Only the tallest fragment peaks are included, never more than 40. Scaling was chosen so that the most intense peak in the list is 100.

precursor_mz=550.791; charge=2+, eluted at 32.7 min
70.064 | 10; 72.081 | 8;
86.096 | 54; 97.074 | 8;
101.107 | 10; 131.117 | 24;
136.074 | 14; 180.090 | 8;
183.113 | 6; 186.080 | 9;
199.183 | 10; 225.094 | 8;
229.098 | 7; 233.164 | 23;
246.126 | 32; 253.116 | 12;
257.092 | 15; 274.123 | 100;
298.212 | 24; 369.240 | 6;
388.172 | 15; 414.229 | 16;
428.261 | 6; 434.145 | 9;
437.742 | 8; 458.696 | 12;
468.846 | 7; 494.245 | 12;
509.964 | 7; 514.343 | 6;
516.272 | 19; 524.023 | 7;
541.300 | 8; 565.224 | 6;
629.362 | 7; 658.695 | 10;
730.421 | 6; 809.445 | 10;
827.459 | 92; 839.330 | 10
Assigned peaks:
y5: 516.272
y6: 629.362
y7: 730.421
y8: 827.459
y8 2+: 414.229
y9 2+: 494.245
b2: 274.123
y8-H2O: 809.445
a2: 246.126
Imm-P: 70.064
Imm-L/I: 86.096
Imm-K: 101.107
Match: LC(cam)PTLPNGTK (confident)
Modified residues: carbamidomethylation on C2
Elemental formula: C47H81N13O15S
Calculated mass: 1099.5696 Da
Explained intensity: 56%
Backbone bonds with an ion: 5 of 9
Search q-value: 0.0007

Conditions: Material from Morus alba was analysed. Sample conditions: material: suspension culture cells; extract: total protein, phenol extraction, tryptic digest; time: 24 h. The proteins underwent trypsin digestion. Spectra were recorded on 6550 iFunnel Q-TOF LC/MS using CID fragmentation.